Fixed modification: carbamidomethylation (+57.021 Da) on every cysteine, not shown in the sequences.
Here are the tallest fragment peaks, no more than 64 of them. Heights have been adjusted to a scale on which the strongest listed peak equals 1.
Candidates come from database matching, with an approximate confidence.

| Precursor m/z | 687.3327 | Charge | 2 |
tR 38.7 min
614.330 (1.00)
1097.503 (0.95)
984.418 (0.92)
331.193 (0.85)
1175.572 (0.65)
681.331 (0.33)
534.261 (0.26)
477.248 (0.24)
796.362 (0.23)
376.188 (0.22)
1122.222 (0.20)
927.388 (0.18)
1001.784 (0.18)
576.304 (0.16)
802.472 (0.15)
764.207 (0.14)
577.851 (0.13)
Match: LYLGMDFGTSGGR
Reliability: almost certain
Not ruled out: none close
PTMs: none; Matched intensity: 49%; Neutral mass: 1372.651 Da; Order taken from the database: L1-Y2, S10-R13
Fragment ions: y11 (1097.503) | y10 (984.418) | y7 (681.331) | y6 (534.261) | y5 (477.248) | y8 (796.362) | y4 (376.188) | y9 (927.388)

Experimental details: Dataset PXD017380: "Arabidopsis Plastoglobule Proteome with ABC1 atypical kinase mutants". The sample was prepared from Arabidopsis thaliana. Experimental condition: strain: Col-0; time: 2.5 weeks growth; medium: soil, 16 hour photoperiod. Enzyme used for proteolysis: trypsin. Measured on Q Exactive.